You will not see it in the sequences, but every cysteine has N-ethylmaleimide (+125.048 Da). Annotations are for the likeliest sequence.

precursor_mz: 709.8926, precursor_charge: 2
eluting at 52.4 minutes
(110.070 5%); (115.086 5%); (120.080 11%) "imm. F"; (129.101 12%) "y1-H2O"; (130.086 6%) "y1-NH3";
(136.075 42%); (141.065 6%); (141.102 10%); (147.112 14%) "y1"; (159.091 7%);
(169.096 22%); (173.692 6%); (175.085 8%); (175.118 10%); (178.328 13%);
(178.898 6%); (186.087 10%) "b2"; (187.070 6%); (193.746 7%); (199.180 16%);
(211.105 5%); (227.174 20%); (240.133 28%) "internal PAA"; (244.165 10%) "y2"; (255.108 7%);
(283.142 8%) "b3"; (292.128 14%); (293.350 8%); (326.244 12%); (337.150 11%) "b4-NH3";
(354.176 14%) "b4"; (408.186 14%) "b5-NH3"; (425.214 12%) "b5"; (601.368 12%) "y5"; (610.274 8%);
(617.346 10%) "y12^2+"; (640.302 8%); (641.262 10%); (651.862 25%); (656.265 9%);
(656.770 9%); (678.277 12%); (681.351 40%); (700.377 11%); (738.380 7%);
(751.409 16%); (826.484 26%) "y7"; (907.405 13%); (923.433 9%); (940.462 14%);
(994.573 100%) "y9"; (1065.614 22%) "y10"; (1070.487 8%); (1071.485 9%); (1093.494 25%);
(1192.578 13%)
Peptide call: ANPAAPAPQPIFPK - confident
Modifications: none; Theoretical neutral mass: 1417.7718 Da; Mass error: -0.8 ppm; Explained intensity: 40%; Bond coverage: 8 of 13; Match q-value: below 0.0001; Observed mass: 1417.771 Da; Peptide ends: one end was not made by the enzyme; Residues whose order the peaks leave open: A1-N2, P6-A7, P8-Q9, P10-F12

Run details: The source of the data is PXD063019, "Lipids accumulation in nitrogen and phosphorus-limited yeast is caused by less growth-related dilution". The study covers Yarrowia lipolytica and Rhodotorula toruloides. Conditions of this sample: strain: IFO0880; material: cells; method: label-free data-dependent acquisition, Orbitrap Fusion Lumos. The peptides result from digestion with trypsin. Which fragmentation method? HCD.